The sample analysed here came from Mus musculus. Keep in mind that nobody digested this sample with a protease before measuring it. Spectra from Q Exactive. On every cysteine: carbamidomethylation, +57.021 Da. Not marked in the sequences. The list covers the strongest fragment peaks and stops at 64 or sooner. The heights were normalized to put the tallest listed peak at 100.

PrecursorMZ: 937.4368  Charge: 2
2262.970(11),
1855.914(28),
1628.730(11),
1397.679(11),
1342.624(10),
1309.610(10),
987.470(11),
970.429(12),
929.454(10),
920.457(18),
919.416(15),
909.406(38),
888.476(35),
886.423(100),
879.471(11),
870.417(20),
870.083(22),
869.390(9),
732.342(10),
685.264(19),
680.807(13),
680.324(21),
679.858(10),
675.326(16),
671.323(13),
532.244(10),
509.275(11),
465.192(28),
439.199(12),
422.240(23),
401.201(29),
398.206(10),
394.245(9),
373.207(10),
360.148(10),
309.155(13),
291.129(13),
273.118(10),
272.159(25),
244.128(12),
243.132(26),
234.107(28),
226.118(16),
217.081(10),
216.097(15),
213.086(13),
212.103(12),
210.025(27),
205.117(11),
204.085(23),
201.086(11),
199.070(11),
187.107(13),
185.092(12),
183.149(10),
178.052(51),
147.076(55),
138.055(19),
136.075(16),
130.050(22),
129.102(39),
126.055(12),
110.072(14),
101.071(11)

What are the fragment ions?
147.08 y1; 234.11 y2; 291.13 y3; 465.19 y5; 675.33 y7; 886.42 y10; 987.47 y11; 1342.62 y15; 272.16 b3; 401.20 b4; 532.24 b5; 130.05 y1-NH3; 216.10 y2-H2O; 217.08 y2-NH3; 273.12 y3-H2O; 360.15 y4-H2O; 970.43 b10-H2O; 373.21 a4; 212.10 int PGG; 309.16 int PGGP; 422.24 int PGGPI; 101.07 imm(Q)

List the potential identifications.
SALEMPNGSTPGGPISSGSQ
Confidence in the match: 0.99

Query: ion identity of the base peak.
mz=886.423; ion=y10; description=the last 10 residues (PGGPISSGSQ), charge 1+

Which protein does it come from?
Serine/threonine-protein phosphatase 6 regulatory subunit 1 (Ppp6r1, Q7TSI3), residues 837 to 856.

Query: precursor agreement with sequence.
The calculated m/z comes out at 937.4335, for an error of +3.6 ppm.